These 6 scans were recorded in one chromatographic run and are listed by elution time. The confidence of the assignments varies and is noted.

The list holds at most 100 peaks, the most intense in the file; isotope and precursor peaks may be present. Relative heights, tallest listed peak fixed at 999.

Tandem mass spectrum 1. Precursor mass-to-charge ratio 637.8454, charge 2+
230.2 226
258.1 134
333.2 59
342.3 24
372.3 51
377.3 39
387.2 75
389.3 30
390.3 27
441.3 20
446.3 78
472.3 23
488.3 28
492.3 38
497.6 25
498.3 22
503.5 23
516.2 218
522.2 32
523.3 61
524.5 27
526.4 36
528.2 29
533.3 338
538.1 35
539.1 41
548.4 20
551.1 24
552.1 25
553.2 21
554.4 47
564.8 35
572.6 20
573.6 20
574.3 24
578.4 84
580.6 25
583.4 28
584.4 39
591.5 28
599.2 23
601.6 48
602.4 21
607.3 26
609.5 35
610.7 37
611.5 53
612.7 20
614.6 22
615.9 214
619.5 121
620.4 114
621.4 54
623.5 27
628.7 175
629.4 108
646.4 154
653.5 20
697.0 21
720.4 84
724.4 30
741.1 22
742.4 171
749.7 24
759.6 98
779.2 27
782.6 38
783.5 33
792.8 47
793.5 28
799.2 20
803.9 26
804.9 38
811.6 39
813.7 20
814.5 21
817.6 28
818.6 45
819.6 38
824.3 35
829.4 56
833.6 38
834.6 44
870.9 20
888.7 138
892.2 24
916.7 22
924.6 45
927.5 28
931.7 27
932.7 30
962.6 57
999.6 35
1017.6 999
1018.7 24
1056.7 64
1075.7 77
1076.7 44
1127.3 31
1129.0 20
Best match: (+57.02)-TVEELISLDAK (prob. 0.60)
Neutral mass: 1273.676 Da
Matched peaks: {"230.2": "a2", "258.1": "b2", "333.2": "y3", "387.2": "b3", "446.3": "y4", "488.3": "a4", "516.2": "b4", "533.3": "y5", "628.7": "prec-H2O^2", "646.4": "y6", "724.4": "b6-H2O", "742.4": "b6", "759.6": "y7", "829.4": "b7", "888.7": "y8", "924.6": "b8-H2O", "999.6": "y9-H2O", "1017.6": "y9", "1018.7": "y9 13C"}

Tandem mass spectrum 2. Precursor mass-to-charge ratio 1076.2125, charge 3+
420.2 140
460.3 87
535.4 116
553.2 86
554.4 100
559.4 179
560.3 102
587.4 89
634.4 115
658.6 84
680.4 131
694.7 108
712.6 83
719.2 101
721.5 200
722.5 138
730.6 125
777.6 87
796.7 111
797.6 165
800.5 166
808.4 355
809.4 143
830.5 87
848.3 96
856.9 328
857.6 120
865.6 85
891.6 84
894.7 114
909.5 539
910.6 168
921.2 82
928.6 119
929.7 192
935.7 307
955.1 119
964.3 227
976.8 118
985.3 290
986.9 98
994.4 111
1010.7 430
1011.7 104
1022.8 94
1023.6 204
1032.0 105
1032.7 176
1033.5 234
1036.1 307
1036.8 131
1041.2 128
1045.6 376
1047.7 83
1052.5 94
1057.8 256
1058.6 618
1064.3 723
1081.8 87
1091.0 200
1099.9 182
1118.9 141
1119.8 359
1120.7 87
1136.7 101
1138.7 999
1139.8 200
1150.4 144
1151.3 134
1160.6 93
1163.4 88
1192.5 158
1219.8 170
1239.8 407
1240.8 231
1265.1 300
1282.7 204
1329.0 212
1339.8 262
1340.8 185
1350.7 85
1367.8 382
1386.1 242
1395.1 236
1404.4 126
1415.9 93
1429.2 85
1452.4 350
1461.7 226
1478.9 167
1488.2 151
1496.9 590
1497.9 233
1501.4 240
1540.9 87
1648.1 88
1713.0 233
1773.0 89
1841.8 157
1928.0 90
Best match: QPGSSIKPLLDYGPYIEQTGATTSSTIDASK picked at isotope +1 (prob. 0.70); alternatively QPGSSIKPLLDYGPYIEQ(+0.98)TGATTSSTIDASK (prob. 0.25)
The extra dalton could be deamidation or an isotope peak.
From protein: Penicillin-binding protein 4 (pbpD, P40750); Neutral mass: 3225.616 Da (M+1 peak)
Matched peaks (best match): {"634.4": "y6", "721.5": "y7", "777.6": "b8-H2O", "808.4": "y8", "809.4": "y8 13C", "856.9": "b16-H2O^2", "865.6": "b16^2", "891.6": "y9-H2O or b9-NH3", "909.5": "y9", "910.6": "y9 13C", "921.2": "b17-H2O^2", "935.7": "y18^2", "964.3": "y19^2", "985.3": "b18-H2O^2", "994.4": "b18^2", "1010.7": "y10", "1011.7": "y10 13C", "1045.6": "y20^2", "1064.3": "b20-H2O^2", "1081.8": "y11", "1099.9": "b21-H2O^2", "1119.8": "b11-NH3", "1136.7": "b11", "1138.7": "y12", "1139.8": "y12 13C", "1150.4": "b22-H2O^2", "1239.8": "y13", "1240.8": "y13 13C", "1329.0": "y25^2", "1350.7": "y14-NH3", "1367.8": "y14", "1429.2": "y27^2", "1452.4": "b28-H2O^2", "1461.7": "b28^2", "1496.9": "b29^2 or y15", "1773.0": "y17"}

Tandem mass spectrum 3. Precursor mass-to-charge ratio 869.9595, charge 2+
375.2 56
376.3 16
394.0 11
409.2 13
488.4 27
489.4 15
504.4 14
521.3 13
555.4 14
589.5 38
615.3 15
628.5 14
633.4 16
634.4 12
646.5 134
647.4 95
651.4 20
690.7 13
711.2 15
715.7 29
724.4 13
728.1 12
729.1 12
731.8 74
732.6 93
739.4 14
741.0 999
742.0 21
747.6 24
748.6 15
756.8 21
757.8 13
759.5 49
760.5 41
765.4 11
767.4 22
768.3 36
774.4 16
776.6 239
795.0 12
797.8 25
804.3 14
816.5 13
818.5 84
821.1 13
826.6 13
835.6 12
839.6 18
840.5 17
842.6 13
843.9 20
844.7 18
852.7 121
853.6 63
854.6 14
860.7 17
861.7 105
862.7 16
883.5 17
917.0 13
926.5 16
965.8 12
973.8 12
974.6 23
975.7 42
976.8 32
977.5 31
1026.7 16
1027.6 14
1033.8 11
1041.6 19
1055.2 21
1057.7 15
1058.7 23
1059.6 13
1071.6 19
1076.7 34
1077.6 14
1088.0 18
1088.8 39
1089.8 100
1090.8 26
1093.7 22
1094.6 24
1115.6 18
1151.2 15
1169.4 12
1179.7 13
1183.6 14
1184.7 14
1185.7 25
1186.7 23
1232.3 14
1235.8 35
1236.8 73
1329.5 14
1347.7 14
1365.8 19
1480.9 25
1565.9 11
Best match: STAPFFNNTIGTLTVR (prob. 0.99)
PTMs: none; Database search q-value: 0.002; From protein: UPF0754 membrane protein YheB (yheB, O07543); Neutral mass: 1737.904 Da; Stretches of unproven order: S1-F5, N8-T9, T14-R16
Matched peaks: {"375.2": "y3", "376.3": "y3 13C", "488.4": "y4", "589.5": "y5", "646.5": "y6", "651.4": "b6", "759.5": "y7", "861.7": "prec-NH3^2", "974.6": "y9", "1076.7": "b10-NH3", "1077.6": "b10-NH3 13C", "1088.8": "y10", "1093.7": "b10", "1235.8": "y11"}

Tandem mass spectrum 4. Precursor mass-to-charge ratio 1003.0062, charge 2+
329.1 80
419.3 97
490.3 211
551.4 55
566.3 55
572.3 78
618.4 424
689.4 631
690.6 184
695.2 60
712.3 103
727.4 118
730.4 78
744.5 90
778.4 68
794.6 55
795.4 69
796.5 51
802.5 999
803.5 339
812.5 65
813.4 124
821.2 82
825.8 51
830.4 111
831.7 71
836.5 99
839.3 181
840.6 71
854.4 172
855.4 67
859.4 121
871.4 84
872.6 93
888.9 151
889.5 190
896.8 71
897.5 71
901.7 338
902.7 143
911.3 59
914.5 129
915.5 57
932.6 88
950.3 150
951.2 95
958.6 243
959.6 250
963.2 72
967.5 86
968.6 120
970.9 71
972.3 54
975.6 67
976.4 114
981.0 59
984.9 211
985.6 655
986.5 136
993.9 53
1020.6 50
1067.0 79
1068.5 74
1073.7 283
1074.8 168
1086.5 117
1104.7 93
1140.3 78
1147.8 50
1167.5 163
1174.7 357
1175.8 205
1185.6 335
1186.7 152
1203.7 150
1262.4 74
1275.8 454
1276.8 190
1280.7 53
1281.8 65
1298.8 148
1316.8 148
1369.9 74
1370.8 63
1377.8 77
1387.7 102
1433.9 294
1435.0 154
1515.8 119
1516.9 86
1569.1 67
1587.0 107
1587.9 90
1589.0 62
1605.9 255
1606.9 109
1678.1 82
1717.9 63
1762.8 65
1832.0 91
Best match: NDVAGDGTTTATVLAQAMIR (prob. 0.99)
PTMs: none; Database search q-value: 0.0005; From protein: Chaperonin GroEL (groEL, P28598); Neutral mass: 2003.998 Da; Stretches of unproven order: N1-V3, G5-D6, G7-T8, A11-T12, I19-R20
Matched peaks: {"329.1": "b3", "419.3": "y3", "490.3": "y4", "572.3": "b6", "618.4": "y5", "689.4": "y6", "690.6": "y6 13C", "712.3": "b8-H2O", "730.4": "b8", "802.5": "y7", "803.5": "y7 13C", "813.4": "b9-H2O", "901.7": "y8", "902.7": "y8 13C", "914.5": "b10-H2O", "985.6": "y9-NH3 or b11-H2O", "1073.7": "y10", "1074.8": "y10 13C", "1086.5": "b12-H2O", "1104.7": "b12", "1174.7": "y11", "1175.8": "y11 13C", "1185.6": "b13-H2O", "1186.7": "b13-H2O 13C", "1203.7": "b13", "1275.8": "y12", "1276.8": "y12 13C", "1316.8": "b14", "1387.7": "b15", "1433.9": "y14", "1435.0": "y14 13C", "1515.8": "b16", "1516.9": "b16 13C", "1605.9": "y16", "1606.9": "y16 13C", "1717.9": "b18"}

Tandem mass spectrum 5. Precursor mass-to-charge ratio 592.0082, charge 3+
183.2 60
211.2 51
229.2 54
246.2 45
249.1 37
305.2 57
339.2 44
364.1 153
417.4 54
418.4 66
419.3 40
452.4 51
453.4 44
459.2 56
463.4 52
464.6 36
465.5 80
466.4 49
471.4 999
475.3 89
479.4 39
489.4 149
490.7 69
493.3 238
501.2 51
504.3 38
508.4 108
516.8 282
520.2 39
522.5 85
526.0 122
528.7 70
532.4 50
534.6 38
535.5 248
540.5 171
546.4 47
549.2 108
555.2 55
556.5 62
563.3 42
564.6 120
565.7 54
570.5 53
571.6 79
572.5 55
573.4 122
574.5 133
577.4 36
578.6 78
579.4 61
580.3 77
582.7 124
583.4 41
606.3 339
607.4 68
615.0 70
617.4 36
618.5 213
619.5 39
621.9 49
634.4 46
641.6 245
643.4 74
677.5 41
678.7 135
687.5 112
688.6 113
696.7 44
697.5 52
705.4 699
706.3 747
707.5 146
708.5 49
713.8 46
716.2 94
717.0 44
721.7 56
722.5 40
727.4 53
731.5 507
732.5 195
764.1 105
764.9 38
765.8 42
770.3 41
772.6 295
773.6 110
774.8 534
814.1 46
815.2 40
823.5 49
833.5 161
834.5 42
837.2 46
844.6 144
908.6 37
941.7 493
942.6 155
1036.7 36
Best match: (+26.02)-EAHELVKPILEAISAK (prob. 0.85)
PTMs: an acetaldehyde adduct on the N-terminus; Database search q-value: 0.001; From protein: 6-phosphogluconate dehydrogenase, NADP(+)-dependent, decarboxylating (gndA, P80859); Neutral mass: 1773.003 Da; Stretches of unproven order: S14-K16
Matched peaks: {"305.2": "y3", "364.1": "b3", "418.4": "y4", "471.4": "y9^2", "475.3": "b4-H2O", "489.4": "y5", "493.3": "b4", "516.8": "y14^3", "522.5": "b9^2", "535.5": "y10^2", "540.5": "y15^3", "606.3": "b5", "607.4": "b5 13C", "618.5": "y6", "619.5": "y6 13C", "641.6": "y12^2", "643.4": "b11^2", "687.5": "b6-H2O", "705.4": "b6", "706.3": "y13^2", "731.5": "y7", "732.5": "y7 13C", "774.8": "y14^2", "833.5": "b7", "834.5": "b7 13C", "844.6": "y8", "941.7": "y9", "942.6": "y9 13C"}

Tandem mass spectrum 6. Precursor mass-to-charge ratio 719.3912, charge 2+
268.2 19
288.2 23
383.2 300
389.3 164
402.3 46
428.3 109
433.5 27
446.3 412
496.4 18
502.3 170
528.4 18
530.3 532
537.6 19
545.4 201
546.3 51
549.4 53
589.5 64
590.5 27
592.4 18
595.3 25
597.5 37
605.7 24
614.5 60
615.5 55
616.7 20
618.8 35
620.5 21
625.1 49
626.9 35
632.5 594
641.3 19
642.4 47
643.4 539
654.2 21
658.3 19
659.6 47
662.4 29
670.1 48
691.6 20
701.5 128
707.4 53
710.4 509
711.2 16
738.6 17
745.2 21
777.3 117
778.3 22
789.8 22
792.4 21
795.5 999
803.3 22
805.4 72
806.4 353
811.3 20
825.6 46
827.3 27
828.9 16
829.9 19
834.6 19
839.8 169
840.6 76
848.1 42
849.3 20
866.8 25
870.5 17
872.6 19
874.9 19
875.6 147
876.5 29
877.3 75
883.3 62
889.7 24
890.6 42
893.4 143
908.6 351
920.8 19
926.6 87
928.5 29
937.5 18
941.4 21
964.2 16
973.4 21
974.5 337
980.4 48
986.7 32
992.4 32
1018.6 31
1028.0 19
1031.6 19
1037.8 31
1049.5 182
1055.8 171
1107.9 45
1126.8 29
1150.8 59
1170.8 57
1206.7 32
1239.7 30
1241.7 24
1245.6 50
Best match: (+26.02)-IGADFLYSVGTLR (prob. 0.90)
PTMs: an acetaldehyde adduct on the N-terminus; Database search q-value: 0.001; From protein: Elongation factor G (fusA, P80868); Neutral mass: 1436.768 Da; Stretches of unproven order: I1-G2, A3-D4, L12-R13
Matched peaks: {"288.2": "y2", "383.2": "b4", "389.3": "y3", "428.3": "y4-H2O", "446.3": "y4", "502.3": "a5", "530.3": "b5", "545.4": "y5", "546.3": "y5 13C", "632.5": "y6", "643.4": "b6", "710.4": "prec-H2O^2", "795.5": "y7", "806.4": "b7", "890.6": "y8-H2O", "893.4": "b8", "908.6": "y8", "974.5": "b9-H2O", "1049.5": "b10", "1055.8": "y9", "1241.7": "y11", "1245.6": "b12-H2O"}

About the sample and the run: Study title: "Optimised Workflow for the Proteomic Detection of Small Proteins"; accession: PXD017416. Source organism: Bacillus subtilis subsp. subtilis str. 168. Proteolytic enzyme: trypsin. Tandem mass spectra were obtained by CID. Fragment m/z values are accurate only to about 0.5.